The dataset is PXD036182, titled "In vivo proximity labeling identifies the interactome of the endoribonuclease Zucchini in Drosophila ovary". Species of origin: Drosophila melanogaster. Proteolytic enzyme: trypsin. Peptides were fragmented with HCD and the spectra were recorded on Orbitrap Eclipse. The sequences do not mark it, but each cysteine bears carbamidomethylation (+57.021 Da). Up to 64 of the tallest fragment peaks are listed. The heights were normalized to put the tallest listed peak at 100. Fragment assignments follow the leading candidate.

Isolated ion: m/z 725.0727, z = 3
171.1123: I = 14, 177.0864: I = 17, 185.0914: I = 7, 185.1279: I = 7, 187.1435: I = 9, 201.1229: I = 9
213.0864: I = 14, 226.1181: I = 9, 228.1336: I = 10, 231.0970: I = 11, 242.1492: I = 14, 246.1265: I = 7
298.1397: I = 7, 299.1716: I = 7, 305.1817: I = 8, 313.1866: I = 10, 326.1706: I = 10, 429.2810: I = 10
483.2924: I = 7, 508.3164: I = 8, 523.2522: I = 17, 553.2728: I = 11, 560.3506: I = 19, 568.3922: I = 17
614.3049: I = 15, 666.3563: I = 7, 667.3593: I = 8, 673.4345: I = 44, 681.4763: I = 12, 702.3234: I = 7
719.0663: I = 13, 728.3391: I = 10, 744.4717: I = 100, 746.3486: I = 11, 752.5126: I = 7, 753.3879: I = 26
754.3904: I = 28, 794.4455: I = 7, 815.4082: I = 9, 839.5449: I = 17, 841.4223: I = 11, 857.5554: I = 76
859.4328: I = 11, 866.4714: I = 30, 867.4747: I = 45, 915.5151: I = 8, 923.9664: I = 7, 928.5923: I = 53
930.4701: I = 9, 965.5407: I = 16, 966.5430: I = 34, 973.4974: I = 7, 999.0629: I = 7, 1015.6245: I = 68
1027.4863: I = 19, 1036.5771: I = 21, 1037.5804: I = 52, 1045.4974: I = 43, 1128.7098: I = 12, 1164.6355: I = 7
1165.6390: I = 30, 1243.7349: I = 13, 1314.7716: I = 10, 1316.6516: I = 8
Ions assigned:
- 177.0864: y2 +SA
- 305.1817: y3 +K
- 560.3506: y5 +RV
- 673.4345: y6 +L
- 744.4717: y7 +A
- 857.5554: y8 +L
- 429.2810: y8^2
- 928.5923: y9 +A
- 1015.6245: y10 +S
- 508.3164: y10^2
- 1128.7098: y11 +L
- 1243.7349: y12 +D
- 1314.7716: y13 +A
- 794.4455: y15^2 +CI
- 915.5151: y17^2 +NK
- 231.0970: b2 +ET
- 746.3486: b6
- 859.4328: b7 +I
- 930.4701: b8 +A
- 1045.4974: b9 +D
- 523.2522: b9^2
- 1316.6516: b12 +LSA
- 999.0629: b18^2
- 839.5449: y8-H2O
- 213.0864: b2-H2O
- 326.1706: b3-H2O
- 728.3391: b6-H2O
- 841.4223: b7-H2O
- 1027.4863: b9-H2O
- 614.3049: b11-H2O^2
- 719.0663: p-H2O^3
- 185.1279: internal IA
- 201.1229: internal LS
- 228.1336: internal LN
Proposed peptide: ETLNKCIADLSALALRVKSA, probability 99%
Modifications: only the fixed ones; Elemental formula: C93H165N27O30S; Theoretical neutral mass: 2172.1936 Da; Error: +1.2 ppm; Intensity explained: 60%; Cleavages seen: 15 of 19; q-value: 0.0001; Organism: Drosophila melanogaster; Stretches of unproven order: E1-T2, N4-K5, R16-V17, S19-A20